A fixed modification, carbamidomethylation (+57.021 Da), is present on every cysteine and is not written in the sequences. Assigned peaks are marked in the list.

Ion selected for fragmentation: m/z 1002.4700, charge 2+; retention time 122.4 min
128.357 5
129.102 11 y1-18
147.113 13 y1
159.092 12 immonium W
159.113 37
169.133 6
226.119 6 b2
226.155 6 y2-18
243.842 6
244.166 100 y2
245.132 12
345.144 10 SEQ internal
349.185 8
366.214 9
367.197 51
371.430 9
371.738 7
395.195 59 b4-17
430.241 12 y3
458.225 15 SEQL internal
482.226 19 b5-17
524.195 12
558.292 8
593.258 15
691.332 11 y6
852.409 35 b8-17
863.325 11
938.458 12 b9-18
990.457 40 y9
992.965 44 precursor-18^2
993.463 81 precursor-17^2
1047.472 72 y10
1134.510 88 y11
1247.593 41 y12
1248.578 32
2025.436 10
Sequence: QPSVSEQLSGPSDSSSWPK with an M+1 precursor
Posterior probability: 90%
Modified residues: none
Calculated monoisotopic mass: 2001.9280 Da
Explained intensity: 74%
Backbone bonds with an ion: 9 of 18
Protein: Little elongation complex subunit 2 (ICE2, Q659A1)
Location: 676-694
Organism: Homo sapiens
Observed mass: 2002.925 Da (M+1 peak)

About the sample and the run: In terms of species, the sample is from Homo sapiens. Recorded for this sample: strain: HEK293T; material: cells; method: Q Exactive, data-dependent MS/MS. The peptides result from digestion with trypsin. For these spectra the fragmentation method was HCD.